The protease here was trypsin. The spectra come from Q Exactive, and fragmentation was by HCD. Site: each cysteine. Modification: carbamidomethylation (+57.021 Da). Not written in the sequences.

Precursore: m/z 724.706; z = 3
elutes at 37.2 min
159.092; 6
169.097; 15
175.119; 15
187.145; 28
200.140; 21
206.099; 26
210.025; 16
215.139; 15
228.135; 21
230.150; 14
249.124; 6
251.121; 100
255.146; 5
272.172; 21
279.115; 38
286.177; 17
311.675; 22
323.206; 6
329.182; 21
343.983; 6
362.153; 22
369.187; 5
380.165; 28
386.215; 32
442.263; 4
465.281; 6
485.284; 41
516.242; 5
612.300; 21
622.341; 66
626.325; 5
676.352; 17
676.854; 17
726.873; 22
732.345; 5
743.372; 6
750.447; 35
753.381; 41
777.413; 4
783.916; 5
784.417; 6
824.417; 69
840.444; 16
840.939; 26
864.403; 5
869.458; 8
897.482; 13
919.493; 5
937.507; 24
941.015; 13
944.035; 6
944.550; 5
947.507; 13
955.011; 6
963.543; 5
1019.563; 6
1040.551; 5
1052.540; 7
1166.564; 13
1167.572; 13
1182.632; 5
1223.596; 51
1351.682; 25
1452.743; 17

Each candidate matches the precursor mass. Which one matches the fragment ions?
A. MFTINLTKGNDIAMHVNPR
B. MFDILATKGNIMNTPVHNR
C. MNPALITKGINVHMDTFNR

A.

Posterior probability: 0.99
Identified fragments: 251.12 is a_2+; 824.42 is y_7+; 622.34 is y_5+; 1223.60 is y_11+; 485.28 is y_4+; 753.38 is y_6+; 279.12 is b_2+; 386.22 is y_3+; 380.17 is b_3+; 187.15 is TI-CO internal; 840.94 is y_15++ isotope; 1351.68 is y_12+; 937.51 is y_8+; 311.68 is y_5++; 726.87 is y_13++; 362.15 is b_3-H2O+; 200.14 is IN-CO internal; 272.17 is y_2+; 329.18 is TIN internal; 228.14 is IN internal; 612.30 is y_11++; 676.85 is y_12++ isotope; 676.35 is y_12++; 1452.74 is y_13+; 840.44 is y_15++; 215.14 is TI internal; 175.12 is y_1+; 230.15 is TK internal; 947.51 is y_17++; 1167.57 is y_10+ isotope; 1166.56 is y_10+; 1052.54 is y_9+; 249.12 is FT internal; 369.19 is y_3-NH3+; 255.15 is y_2-NH3+; 442.26 is TINL internal